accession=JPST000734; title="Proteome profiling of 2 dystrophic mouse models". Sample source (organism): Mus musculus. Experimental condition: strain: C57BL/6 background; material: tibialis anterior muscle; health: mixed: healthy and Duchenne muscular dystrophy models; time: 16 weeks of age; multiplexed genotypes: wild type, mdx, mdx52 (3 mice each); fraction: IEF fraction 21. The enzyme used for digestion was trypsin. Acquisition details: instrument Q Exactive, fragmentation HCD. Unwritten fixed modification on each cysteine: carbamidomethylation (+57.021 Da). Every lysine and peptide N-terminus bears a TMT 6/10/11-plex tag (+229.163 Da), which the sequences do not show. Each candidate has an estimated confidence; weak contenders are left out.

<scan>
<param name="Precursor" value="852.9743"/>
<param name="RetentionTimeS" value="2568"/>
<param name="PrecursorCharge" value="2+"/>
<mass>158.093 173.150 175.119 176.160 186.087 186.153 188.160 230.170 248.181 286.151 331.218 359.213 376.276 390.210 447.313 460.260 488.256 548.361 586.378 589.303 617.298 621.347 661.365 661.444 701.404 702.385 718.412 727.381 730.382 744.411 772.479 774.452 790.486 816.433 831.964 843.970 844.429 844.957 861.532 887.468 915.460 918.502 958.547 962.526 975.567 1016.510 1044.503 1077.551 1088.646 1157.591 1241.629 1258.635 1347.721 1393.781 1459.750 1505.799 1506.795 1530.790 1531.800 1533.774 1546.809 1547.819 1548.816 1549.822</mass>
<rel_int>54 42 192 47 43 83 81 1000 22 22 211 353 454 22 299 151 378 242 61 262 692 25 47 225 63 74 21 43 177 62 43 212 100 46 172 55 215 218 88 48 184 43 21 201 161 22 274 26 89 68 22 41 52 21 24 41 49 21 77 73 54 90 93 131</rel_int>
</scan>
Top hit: EEEINAELTAK
Estimated confidence: secure
Lower-ranked matches: none found
Mods: only the fixed ones
Formula: C68[13C]8H127N15[15N]2O26
Explained intensity: 71%
Bonds covered: 10 of 10
Peptide ends: one end was not made by the enzyme
Fragment matches: NA-CO internal at 158.093, NA internal at 186.087, tag ion at 230.170, a1 at 331.218, b1 at 359.213, y1 at 376.276, y2 at 447.313, a2 at 460.260, b2 at 488.256, y3 at 548.361, a3 at 589.303, b3 at 617.298, y4 at 661.444, a4 at 702.385, b4 at 730.382, y5-H2O at 772.479, y5 at 790.486, a5 at 816.433, prec-H2O^2+ at 843.970, b5 at 844.429, y6 at 861.532, a6 at 887.468, b6 at 915.460, y7-NH3 at 958.547, y7 at 975.567, a7 at 1016.510, b7 at 1044.503, y8 at 1088.646, b8 at 1157.591, b9 at 1258.635